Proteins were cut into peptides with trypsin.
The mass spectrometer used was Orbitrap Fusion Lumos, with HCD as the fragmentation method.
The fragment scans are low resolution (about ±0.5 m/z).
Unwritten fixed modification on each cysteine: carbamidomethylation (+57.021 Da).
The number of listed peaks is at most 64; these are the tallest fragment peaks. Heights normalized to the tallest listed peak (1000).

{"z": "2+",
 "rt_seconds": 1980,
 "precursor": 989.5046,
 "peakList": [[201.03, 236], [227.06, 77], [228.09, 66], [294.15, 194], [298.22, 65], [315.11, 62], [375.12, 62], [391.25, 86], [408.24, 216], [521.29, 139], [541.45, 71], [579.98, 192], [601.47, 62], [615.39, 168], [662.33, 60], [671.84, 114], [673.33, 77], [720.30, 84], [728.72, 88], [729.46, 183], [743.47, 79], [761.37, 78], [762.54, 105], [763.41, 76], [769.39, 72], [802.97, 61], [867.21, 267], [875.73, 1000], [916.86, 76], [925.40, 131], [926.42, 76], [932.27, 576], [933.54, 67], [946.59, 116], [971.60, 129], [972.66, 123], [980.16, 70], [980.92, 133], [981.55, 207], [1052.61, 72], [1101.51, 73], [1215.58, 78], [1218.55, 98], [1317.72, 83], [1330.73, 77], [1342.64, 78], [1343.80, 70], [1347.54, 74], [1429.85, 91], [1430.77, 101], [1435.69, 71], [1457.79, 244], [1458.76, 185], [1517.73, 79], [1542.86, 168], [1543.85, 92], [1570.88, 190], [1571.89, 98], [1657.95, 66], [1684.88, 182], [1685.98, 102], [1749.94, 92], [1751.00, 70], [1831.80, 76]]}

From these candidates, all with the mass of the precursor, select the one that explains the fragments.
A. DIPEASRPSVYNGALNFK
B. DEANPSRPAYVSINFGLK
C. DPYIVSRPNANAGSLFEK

Select A (DIPEASRPSVYNGALNFK). Matched b and y ion counts: 18 for A, 6 for B and 4 for C.

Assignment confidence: 99%
Ion assignments: 875.73 y16++, 932.27 y17++, 1457.79 b14, 201.03 a2, 408.24 y3, 294.15 y2, 1570.88 b15, 1458.76 b14 M+1, 729.46 b14++, 1684.88 b16, 1542.86 a15, 521.29 y4, 762.54 y14++, 1685.98 b16 M+1, 1571.89 b15 M+1, 1749.94 y16, 391.25 y3-NH3, 1215.58 b11, 1831.80 b17, 769.39 b7, 1052.61 b10, 1435.69 y13-NH3, 1751.00 y16 M+1, 298.22 a3